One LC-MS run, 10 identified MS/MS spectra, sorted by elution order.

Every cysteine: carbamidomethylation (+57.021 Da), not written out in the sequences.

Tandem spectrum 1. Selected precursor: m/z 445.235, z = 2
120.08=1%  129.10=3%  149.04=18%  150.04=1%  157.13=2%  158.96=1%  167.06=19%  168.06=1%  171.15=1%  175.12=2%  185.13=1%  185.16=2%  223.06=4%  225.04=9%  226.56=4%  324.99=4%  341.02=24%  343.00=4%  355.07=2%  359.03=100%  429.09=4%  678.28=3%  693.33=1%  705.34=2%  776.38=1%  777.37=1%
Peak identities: 129.10 y(1)-H2O; 157.13 a(2); 185.13 b(2); 705.34 y(6); 776.38 y(7)
Proposed peptide: LADLENSK (very likely, 90%)
Molecular formula: C37H64N10O15

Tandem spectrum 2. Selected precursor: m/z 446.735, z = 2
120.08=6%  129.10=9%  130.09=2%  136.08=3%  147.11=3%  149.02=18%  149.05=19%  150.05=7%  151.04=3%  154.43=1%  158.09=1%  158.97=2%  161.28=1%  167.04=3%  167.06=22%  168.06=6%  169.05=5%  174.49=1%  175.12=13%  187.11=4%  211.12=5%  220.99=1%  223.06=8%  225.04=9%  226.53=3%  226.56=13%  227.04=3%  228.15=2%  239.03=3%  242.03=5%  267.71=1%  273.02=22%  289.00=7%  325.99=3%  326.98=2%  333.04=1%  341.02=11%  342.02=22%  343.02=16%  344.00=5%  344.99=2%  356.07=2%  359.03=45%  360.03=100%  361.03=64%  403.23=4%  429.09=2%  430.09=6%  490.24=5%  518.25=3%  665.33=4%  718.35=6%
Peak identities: 120.08 Imm-F; 158.09 y(1)-NH3; 175.12 y(1); 211.12 b(2)-NH3; 228.15 b(2); 403.23 y(3); 490.24 b(4); 518.25 y(4); 665.33 y(5); 718.35 b(6)
Proposed peptide: ARFDLDR (very likely, 90%)
Molecular formula: C38H61N13O12

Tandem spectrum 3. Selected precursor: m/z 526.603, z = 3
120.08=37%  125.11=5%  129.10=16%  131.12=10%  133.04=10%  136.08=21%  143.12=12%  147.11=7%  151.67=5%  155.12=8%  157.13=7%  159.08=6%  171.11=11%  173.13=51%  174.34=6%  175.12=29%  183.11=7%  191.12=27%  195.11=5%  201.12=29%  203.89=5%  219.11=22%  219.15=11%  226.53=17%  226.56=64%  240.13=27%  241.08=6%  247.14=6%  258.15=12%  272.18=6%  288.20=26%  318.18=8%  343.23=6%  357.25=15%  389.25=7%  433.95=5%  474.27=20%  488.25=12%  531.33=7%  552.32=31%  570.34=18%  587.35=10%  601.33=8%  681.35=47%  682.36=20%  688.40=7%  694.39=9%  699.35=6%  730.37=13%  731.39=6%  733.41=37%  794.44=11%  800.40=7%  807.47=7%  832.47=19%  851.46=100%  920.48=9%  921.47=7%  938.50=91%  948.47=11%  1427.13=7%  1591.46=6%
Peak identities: 133.04 Imm-C(cam); 175.12 y(1); 288.20 y(2); 474.27 y(4); 488.25 b(4); 587.35 y(5); 601.33 b(5); 688.40 y(6); 730.37 b(6)
Proposed peptide: TRTELECTIADLR (very likely, 90%)
Molecular formula: C64H112N20O24S
Likely interfering peptide: LSGLEYTIR/2 at m/z 526.29, with 201.12 b(2); 258.15 b(3); 389.25 y(3); 552.32 y(4); 794.44 y(6); 851.46 y(7); 938.50 y(8)

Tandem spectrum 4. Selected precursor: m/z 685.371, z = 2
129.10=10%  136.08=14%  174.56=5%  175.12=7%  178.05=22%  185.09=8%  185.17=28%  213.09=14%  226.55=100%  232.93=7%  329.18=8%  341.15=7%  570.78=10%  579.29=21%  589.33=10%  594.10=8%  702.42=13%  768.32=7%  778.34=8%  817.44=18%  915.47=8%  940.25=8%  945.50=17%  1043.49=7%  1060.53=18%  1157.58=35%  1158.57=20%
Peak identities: 175.12 y(1); 185.09 internal PD-CO; 185.17 a(2); 213.09 internal PD; 341.15 internal PDQ; 570.78 y(10)-NH3^2; 579.29 y(10)^2; 589.33 y(5); 702.42 y(6); 817.44 y(7); 945.50 y(8); 1043.49 y(9)-NH3; 1060.53 y(9); 1157.58 y(10)
Proposed peptide: IVPDQDLETIAR (near certain, 99%)
Molecular formula: C59H100N16O21

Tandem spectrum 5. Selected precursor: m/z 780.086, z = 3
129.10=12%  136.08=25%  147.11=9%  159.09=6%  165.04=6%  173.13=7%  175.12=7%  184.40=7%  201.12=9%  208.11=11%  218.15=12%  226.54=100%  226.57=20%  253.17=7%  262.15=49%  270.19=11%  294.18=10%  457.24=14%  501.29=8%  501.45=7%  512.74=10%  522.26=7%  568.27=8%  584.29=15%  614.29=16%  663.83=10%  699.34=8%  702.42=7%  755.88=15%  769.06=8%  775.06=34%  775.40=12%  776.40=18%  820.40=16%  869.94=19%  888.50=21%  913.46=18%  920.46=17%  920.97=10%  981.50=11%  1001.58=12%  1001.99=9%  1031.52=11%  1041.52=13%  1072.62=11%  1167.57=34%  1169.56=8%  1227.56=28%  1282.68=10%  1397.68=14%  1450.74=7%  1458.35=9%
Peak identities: 129.10 y(1)-H2O; 147.11 y(1); 159.09 Imm-W; 175.12 b(3)-H2O^2; 201.12 y(2)-NH3; 218.15 y(2); 253.17 b(2)-NH3; 270.19 b(2); 501.29 y(8)^2; 584.29 b(11)^2; 702.42 y(6); 888.50 y(7); 981.50 b(9); 1001.58 y(8); 1072.62 y(9); 1167.57 b(11)
Proposed peptide: LRPVVDDGEADVALWNKEIAK (very likely, 90%)
Molecular formula: C104H168N28O33
Likely interfering peptide: QPLYTVEIAVADQHGTQLDSR/3 at m/z 781.06, with 262.15 y(2); 776.40 y(7); 913.46 y(8); 1041.52 y(9); 1397.68 y(13)

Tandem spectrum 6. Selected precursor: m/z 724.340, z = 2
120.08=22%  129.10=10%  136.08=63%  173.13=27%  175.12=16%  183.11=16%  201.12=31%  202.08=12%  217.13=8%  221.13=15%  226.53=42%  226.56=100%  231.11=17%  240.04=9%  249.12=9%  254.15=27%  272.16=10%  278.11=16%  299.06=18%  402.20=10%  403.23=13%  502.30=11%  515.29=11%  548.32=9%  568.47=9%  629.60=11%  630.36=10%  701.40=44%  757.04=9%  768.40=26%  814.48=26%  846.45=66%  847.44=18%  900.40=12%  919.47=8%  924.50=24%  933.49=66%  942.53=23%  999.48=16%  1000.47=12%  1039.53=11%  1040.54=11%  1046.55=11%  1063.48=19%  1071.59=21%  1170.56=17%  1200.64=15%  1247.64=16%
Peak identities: 136.08 Imm-Y; 175.12 y(1); 278.11 b(2); 548.32 y(4); 768.40 y(6); 924.50 y(8); 1039.53 y(9); 1040.54 y(9) isotope; 1170.56 y(10)
Proposed peptide: YNMDGVYGPLYR (near certain, 99%)
Molecular formula: C66H94N16O19S
Likely interfering peptide: FTEEQIAQVVER/2 at m/z 724.87, with 249.12 b(2); 403.23 y(3); 502.30 y(4); 630.36 y(5); 701.40 y(6); 814.48 y(7)

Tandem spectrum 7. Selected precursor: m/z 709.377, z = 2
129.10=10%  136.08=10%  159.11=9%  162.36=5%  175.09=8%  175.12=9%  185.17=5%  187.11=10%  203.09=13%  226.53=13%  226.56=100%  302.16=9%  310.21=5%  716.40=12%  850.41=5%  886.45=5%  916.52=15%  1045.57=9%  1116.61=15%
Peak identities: 175.09 a(2); 175.12 y(1); 203.09 b(2); 302.16 b(3); 716.40 y(7); 916.52 y(9); 1045.57 y(10); 1116.61 y(11)
Proposed peptide: MAVAESLTNLAAAR (very likely, 90%)
Molecular formula: C59H104N18O20S

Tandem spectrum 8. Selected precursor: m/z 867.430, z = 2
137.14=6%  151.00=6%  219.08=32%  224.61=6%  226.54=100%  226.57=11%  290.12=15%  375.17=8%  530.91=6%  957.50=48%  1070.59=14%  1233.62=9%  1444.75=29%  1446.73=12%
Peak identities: 219.08 b(2); 290.12 b(3); 375.17 internal PNY; 957.50 y(8); 1070.59 y(9); 1444.75 y(12)
Proposed peptide: M(+15.99)AAPNYLPTDQDILR (very likely, 90%)
Molecular formula: C75H120N20O25S

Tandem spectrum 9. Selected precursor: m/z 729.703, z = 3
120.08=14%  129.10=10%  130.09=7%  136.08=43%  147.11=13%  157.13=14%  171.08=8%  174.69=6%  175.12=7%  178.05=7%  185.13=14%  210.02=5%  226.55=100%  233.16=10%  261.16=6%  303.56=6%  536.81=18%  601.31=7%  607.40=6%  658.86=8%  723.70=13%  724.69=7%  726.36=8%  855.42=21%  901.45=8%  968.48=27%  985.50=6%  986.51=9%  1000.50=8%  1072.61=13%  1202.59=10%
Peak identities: 129.10 y(1)-H2O; 130.09 y(1)-NH3; 136.08 Imm-Y; 147.11 y(1); 601.31 b(12)-H2O^2; 723.70 prec-H2O^3; 726.36 y(6); 855.42 y(7); 901.45 y(16)^2; 968.48 y(8); 985.50 b(10); 986.51 y(18)^2; 1202.59 y(10)
Proposed peptide: QSGIGRELGSYALEEYTSVK (very likely, 90%)
Molecular formula: C95H151N25O34

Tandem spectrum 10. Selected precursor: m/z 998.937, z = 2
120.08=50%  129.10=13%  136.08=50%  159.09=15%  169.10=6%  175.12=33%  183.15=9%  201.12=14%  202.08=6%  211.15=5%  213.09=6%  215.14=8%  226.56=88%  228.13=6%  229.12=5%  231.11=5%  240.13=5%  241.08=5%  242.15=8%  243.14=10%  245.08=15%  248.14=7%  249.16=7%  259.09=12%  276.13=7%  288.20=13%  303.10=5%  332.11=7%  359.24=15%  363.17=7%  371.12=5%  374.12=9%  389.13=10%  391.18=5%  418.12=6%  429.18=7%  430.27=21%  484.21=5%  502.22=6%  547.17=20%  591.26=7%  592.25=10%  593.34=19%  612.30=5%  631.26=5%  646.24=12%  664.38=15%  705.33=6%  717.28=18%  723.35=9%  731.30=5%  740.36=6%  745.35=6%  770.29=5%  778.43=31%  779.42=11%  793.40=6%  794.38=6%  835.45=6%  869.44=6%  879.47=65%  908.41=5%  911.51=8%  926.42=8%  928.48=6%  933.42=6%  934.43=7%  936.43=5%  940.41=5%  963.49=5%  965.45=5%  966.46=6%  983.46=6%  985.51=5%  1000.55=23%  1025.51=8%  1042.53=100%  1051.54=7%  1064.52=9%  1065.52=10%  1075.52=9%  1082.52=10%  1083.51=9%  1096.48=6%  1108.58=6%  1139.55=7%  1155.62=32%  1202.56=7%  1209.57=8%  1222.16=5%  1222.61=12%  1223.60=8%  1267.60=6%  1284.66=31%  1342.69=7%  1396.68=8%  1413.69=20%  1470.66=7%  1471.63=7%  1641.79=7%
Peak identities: 129.10 y(1)-H2O; 303.10 b(2); 418.12 b(3); 547.17 b(4); 591.26 y(6)-CH4SO; 646.24 b(5); 717.28 b(6); 770.29 b(7)-H2O; 1096.48 y(10); 1209.57 y(11)
Proposed peptide: (+42.01)-MEDEVAALVIDNGSGM(+15.99)CK (very likely, 90%)
Molecular formula: C80H133N21O32S3

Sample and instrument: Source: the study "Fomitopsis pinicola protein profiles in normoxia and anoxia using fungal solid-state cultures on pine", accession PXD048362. Taxonomy: Fomitopsis pinicola. Proteins were subjected to digestion with trypsin. The measurements were made on Orbitrap Exploris 480.